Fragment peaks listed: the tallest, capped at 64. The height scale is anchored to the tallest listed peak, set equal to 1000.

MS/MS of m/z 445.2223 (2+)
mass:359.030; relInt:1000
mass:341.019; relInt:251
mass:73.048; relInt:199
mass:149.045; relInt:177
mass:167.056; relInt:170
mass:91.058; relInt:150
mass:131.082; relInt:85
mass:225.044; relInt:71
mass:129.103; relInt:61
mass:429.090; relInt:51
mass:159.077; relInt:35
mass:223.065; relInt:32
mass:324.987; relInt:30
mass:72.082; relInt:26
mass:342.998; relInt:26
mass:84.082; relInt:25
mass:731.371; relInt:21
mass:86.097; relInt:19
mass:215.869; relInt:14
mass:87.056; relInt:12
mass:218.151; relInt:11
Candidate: SAGDNINAK - high, 90%
Modified residues: none
Chemical formula: C35H60N12O15
Calculated monoisotopic mass: 888.4301 Da
Residues whose order the peaks leave open: S1-A2, G3-N7, A8-K9
Annotated peaks:
84.082,immonium K-NH3
86.097,immonium L/I
87.056,immonium N
129.103,y1-H2O
131.082,a2
159.077,b2
218.151,y2
731.371,y7

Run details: Material from Plasmodium falciparum 3D7 was analysed. Conditions of this sample: strain: 3D7. The sample was digested using trypsin. The peptide ions were fragmented by HCD; the mass spectrometer was Q Exactive HF-X.